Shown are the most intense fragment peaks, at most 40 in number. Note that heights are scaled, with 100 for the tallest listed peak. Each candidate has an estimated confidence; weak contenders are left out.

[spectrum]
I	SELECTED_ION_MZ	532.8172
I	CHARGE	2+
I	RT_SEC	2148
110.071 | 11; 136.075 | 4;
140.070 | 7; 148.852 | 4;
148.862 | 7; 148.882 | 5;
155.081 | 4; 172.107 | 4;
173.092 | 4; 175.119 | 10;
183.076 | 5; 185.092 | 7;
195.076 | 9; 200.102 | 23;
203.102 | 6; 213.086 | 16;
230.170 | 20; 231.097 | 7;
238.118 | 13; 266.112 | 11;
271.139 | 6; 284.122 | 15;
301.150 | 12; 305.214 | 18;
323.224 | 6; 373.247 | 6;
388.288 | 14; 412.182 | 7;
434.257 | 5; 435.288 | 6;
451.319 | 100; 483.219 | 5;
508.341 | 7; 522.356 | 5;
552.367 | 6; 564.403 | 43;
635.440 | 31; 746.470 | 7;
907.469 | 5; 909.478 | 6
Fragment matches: 451.32 y1 +K(tmtpro), 564.40 y2 +L, 635.44 y3 +A, 231.10 b2 +ET, 746.47 y4-NH3, 213.09 b2-H2O, 284.12 b3-H2O, 412.18 b4-H2O, 483.22 b5-H2O, 203.10 a2, 155.08 TA-H2O internal, 172.11 AQ-CO internal, 173.09 TA internal, 200.10 AQ internal, 271.14 AQA internal, 301.15 TAQ internal, 305.21 tag ion
First choice: ETAQALK(tmtpro) - tentative; else ETAQAIK(tmtpro) - tentative

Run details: Organism(s): Mus musculus. Conditions of this sample: material: chondrocytes; extract: total protein (unenriched); fraction: 02. Proteins were subjected to digestion with trypsin. Run on Orbitrap Fusion Lumos.